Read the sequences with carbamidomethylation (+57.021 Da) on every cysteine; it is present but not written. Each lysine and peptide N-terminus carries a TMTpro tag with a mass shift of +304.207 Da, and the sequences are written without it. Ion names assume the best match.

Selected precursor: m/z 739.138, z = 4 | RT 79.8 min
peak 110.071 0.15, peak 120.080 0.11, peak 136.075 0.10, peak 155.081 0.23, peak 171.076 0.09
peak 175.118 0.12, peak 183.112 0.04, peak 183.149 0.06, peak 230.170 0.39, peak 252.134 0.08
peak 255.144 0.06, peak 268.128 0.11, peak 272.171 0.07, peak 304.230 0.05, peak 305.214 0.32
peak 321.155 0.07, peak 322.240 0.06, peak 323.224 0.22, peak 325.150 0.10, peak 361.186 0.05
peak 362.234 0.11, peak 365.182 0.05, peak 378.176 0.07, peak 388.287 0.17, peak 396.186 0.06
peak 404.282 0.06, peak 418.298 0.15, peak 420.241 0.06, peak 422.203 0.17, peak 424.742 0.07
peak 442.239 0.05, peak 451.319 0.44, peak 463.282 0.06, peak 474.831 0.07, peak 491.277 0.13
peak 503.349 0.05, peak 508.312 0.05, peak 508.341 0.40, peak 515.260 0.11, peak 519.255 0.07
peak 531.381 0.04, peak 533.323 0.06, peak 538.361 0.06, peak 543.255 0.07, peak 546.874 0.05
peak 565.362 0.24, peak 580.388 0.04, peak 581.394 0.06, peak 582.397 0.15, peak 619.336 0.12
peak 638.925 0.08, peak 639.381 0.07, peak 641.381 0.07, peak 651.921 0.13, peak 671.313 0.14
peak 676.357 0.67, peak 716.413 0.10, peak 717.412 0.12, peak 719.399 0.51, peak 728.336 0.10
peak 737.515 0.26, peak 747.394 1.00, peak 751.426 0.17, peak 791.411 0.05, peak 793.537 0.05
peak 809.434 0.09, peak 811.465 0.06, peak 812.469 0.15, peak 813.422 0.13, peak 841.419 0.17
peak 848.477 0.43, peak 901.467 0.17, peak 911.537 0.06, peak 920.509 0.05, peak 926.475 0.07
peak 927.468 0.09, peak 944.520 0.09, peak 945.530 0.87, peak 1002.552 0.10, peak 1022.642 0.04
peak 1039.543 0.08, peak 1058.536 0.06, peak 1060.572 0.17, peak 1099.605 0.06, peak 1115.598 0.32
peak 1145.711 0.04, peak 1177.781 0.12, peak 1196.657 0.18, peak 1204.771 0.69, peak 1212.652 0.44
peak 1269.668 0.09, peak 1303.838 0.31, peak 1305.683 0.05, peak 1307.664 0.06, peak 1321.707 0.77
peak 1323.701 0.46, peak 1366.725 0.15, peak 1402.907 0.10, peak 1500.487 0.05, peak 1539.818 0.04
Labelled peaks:
y1: 451.32
y2: 508.34
y3: 565.36
y5: 751.43
y6: 848.48
y6^2+: 424.74
y7: 945.53
y8: 1002.55
y9: 1115.60
y10: 1212.65
y11: 1269.67
y12: 1366.73
b1: 362.23
b2: 491.28
b3: 619.34
b4: 676.36
b5: 747.39
b7: 901.47
y17-17^2+: 926.48
a2: 463.28
a5: 719.40
int(PGP): 252.13
int(GPP[Oxidation]): 268.13
int(GPP[Oxidation]G): 325.15
int(PGPP[Oxidation]): 365.18
int(PGPSG): 396.19
int(PGPP[Oxidation]G): 422.20
int(PGPP[Oxidation]GP): 519.26
int(PGPSGF): 543.26
imm F: 120.08
cleaved tag: 305.21
Likeliest peptide: GEQGAPGPSGFQGLPGPP[Oxidation]GPPGEGGK, 50%; GEQGAPGPSGFQGLP[Oxidation]GPPGPPGEGGK, 20%

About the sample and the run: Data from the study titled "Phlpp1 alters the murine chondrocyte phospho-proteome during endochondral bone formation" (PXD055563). Sample source (organism): Mus musculus. Sample conditions: material: chondrocytes; extract: total protein (unenriched); fraction: 11. Proteins were digested with trypsin. The mass spectrometer used for acquisition was Orbitrap Fusion Lumos.